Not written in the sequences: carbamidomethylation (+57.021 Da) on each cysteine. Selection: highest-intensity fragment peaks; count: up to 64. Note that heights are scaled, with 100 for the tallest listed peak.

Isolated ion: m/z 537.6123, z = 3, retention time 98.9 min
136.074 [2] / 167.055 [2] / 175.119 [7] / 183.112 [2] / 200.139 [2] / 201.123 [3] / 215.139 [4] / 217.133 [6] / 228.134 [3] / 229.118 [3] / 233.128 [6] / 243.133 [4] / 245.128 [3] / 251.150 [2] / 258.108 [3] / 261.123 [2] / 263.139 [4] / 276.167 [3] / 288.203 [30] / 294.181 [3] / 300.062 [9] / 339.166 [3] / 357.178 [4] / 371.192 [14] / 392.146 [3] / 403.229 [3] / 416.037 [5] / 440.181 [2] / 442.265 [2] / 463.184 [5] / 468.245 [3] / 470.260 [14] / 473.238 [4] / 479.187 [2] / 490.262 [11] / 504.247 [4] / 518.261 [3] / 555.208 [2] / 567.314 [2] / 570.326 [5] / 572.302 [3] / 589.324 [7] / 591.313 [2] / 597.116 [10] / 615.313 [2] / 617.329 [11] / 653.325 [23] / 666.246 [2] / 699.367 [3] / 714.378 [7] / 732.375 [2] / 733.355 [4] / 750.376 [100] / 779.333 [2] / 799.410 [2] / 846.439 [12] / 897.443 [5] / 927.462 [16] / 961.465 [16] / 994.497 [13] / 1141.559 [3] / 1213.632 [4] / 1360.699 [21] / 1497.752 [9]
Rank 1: IEQVFPFPYSDLR
Estimated probability: 99%
Other contenders: n/a
PTMs: none
Chemical formula: C77H111N17O21
Theoretical neutral mass: 1609.8140 Da
Mass error: +0.6 ppm
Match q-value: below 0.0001
Order taken from the database: I1-E2
Fragment assignments:
  175.119 y1+ +R
  288.203 y2+ +L
  403.229 y3+ +D
  490.262 y4+ +S
  653.325 y5+ +Y
  750.376 y6+ +P
  897.443 y7+ +F
  994.497 y8+ +P
  1141.559 y9+ +F
  243.133 b2+ +IE
  371.192 b3+ +Q
  470.260 b4+ +V
  617.329 b5+ +F
  714.378 b6+ +P
  473.238 y4-NH3+
  733.355 y6-NH3+
  215.139 a2+
  442.265 a4+
  200.139 internal QV-CO
  217.133 internal FP-CO
  228.134 internal QV
  233.128 internal PY-CO
  245.128 internal FP
  258.108 internal EQ
  261.123 internal PY
  339.166 internal EQV-H2O
  357.178 internal EQV
  463.184 internal PYSD
  504.247 internal EQVF
  136.074 Imm-Y
Likely co-fragmented peptide: IDFEYLFK (2+, m/z 537.78): b2+ 229.118, y2+ 294.181, y4+ 570.326, y5+ 699.367, y6+ 846.439, y7+ 961.465

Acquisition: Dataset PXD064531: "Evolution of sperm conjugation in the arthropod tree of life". Experimental condition: organism: Cuerna striata; material: spermatostyles (pooled from several males); extract: SDS-PAGE gel slice, in-gel tryptic digest; fraction: gel slice 2. Digestion was done with trypsin. Acquired on Orbitrap Fusion Lumos.